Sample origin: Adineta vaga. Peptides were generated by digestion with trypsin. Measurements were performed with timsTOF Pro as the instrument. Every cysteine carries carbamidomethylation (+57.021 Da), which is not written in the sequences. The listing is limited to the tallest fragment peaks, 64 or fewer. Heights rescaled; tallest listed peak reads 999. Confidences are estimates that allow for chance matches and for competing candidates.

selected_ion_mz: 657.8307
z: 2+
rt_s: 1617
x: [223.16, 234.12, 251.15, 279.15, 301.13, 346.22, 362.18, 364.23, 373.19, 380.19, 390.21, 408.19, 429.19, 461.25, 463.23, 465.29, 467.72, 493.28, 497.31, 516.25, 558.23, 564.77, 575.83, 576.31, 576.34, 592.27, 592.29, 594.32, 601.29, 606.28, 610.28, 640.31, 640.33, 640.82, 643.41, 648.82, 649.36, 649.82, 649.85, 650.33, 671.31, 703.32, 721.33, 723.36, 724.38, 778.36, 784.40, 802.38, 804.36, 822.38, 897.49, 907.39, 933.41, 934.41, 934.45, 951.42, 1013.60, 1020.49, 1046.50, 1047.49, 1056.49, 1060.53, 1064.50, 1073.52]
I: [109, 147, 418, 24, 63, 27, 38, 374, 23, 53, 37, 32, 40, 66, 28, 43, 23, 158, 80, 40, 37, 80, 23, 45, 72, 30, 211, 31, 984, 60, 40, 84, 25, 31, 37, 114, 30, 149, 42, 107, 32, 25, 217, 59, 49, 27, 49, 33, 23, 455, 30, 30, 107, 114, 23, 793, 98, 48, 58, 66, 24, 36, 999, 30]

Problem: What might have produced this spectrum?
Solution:
1. LHLETEMATNR	almost certain, 99%

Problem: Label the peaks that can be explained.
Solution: 223.16 -> a2; 251.15 -> b2; 346.22 -> b3-H2O; 362.18 -> b6 2+; 364.23 -> b3; 373.19 -> y3-NH3; 380.19 -> internal HLE; 390.21 -> y3; 461.25 -> y4; 463.23 -> b8 2+; 465.29 -> a4; 493.28 -> b4; 576.31 -> b5-H2O; 592.29 -> y5; 594.32 -> b5; 601.29 -> y10 2+; 648.82 -> prec-H2O 2+; 703.32 -> y6-H2O; 721.33 -> y6; 723.36 -> b6; 822.38 -> y7; 933.41 -> y8-H2O; 934.41 -> y8-H2O 13C; 951.42 -> y8; 1046.50 -> y9-H2O; 1064.50 -> y9
Probable second peptide in the scan: YHQEILLAAQK, 2+, precursor 657.37. Ions: 301.13 -> b2; 429.19 -> b3; 558.23 -> b4; 784.40 -> b6; 1013.60 -> y9